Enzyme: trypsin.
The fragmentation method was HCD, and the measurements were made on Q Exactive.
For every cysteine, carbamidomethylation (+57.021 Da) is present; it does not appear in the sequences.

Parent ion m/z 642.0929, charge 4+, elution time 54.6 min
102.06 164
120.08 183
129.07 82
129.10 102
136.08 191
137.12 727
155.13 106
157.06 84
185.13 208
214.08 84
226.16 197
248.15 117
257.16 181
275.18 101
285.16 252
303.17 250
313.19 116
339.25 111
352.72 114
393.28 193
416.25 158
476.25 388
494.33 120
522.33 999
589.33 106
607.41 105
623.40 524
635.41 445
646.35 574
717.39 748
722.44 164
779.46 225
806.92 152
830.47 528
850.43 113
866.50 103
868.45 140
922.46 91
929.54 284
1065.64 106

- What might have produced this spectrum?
  R(+10.01)ILELSGSSSEDSEK(+8.01)VIAGLYQR(+10.01) (firm)

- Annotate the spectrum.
  immonium E: 102.06
AG internal: 129.07
immonium Y: 136.08
y1: 185.13
y2: 313.19
b6-18(2+): 352.72
b3: 393.28
y3: 476.25
a4: 494.33
b4: 522.33
y4: 589.33
a5: 607.41
b5: 635.41
y5: 646.35
y6: 717.39
b6: 722.44
b7: 779.46
y14(2+): 806.92
y7: 830.47
y15(2+): 850.43
b8: 866.50
b16(2+): 868.45
y17(2+): 922.46
y8: 929.54
y9: 1065.64